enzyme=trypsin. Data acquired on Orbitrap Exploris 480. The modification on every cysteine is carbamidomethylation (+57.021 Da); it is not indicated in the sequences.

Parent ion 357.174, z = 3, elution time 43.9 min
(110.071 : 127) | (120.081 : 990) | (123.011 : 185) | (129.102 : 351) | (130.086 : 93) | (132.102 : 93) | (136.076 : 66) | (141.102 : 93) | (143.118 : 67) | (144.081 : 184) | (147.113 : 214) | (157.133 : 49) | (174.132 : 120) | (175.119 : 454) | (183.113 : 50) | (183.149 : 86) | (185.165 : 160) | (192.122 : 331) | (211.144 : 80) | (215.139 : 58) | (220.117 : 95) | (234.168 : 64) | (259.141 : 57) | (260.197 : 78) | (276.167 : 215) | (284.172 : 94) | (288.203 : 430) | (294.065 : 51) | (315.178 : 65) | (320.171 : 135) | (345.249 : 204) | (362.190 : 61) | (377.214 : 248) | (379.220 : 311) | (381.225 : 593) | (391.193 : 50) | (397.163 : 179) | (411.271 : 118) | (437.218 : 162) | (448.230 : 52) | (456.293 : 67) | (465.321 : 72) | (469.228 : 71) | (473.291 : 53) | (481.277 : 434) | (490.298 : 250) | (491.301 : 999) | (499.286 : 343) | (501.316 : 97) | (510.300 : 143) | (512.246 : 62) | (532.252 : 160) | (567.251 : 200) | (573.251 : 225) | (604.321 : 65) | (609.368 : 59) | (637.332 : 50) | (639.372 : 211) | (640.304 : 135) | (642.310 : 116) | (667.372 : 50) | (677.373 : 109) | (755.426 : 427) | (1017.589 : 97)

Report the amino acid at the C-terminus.
That is arginine (R).

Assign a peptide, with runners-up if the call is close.
#1 RYPDFDTR [98%]

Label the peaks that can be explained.
175.119,y1
276.167,y2
391.193,y3
320.171,b2
532.252,b4
259.141,y2-NH3
120.081,immonium F
136.076,immonium Y

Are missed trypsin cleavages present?
1, located after R1.

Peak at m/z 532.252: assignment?
m/z 532.252 is due to b4, that is, the first 4 residues (RYPD), charge 1+.